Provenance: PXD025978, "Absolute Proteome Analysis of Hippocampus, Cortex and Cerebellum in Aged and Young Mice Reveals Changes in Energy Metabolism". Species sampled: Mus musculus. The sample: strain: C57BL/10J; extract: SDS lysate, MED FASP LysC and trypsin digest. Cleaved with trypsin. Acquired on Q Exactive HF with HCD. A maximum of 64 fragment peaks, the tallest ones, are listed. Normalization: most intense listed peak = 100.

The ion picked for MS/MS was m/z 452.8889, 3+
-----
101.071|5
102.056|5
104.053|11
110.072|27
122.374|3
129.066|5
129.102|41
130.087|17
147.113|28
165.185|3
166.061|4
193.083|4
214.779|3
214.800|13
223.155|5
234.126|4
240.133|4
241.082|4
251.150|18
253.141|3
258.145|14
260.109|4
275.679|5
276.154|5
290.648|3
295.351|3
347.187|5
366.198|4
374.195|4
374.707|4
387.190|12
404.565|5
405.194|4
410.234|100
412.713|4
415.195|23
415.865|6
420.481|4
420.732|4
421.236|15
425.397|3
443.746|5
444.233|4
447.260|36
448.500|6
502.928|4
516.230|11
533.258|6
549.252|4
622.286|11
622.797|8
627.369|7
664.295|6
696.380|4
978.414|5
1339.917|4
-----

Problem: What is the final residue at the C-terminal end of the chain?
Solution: K (lysine).

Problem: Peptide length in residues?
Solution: The peptide has 11 residues.

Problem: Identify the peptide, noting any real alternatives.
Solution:
#1 LHKQADMQEEK	0.90

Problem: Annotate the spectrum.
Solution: 101.071 = Imm-Q | 102.056 = Imm-E | 104.053 = Imm-M | 110.072 = Imm-H | 129.102 = y1-H2O | 130.087 = y1-NH3 | 147.113 = y1 | 223.155 = a2 | 251.150 = b2 | 258.145 = y2-H2O | 276.154 = y2 | 347.187 = b6 2+ | 387.190 = y3-H2O | 405.194 = y3 | 412.713 = b7 2+ | 415.195 = y10 3+ | 516.230 = y4-NH3 | 533.258 = y4 | 622.286 = y10 2+ | 664.295 = y5 | 978.414 = y8